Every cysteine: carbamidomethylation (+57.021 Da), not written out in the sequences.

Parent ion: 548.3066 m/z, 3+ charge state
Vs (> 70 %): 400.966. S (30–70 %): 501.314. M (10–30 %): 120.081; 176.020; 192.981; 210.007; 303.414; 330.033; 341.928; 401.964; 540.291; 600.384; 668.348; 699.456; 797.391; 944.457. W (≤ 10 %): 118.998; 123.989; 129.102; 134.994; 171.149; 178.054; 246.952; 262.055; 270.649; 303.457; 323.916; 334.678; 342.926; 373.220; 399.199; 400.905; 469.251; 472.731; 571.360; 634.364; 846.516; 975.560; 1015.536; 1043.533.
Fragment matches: 501.314 is y4, 600.384 is y5 +V, 699.456 is y6 +V, 846.516 is y7 +F, 975.560 is y8 +E, 469.251 is b5, 540.291 is b6 +A, 270.649 is b6++, 668.348 is b7 +Q, 334.678 is b7++, 797.391 is b8 +E, 399.199 is b8++, 944.457 is b9 +F, 472.731 is b9++, 1043.533 is b10 +V, 129.102 is y1-H2O, 1015.536 is a10, 120.081 is imm. F
Matches:
1. RTPGGAQEFVVPTRK	0.99
Formula: C72H119N23O21; Calculated monoisotopic mass: 1641.8951 Da; Bonds covered: 7 of 14; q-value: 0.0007; Source protein: Uncharacterized protein, isoform A (Dvir\GJ17510, B4LQX8); Residues: 580-594; Organism: Drosophila virilis; Measured neutral mass: 1641.898 Da; Residues the ladder does not order: R1-G5, P12-K15

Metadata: Sample source (organism): Drosophila virilis. Sample conditions: treatment: FLAG pull-down of MSL2vir-FLAG; extract: anti-FLAG affinity purification, on-bead tryptic digest. The protease used was trypsin. Setup: Q Exactive HF, HCD.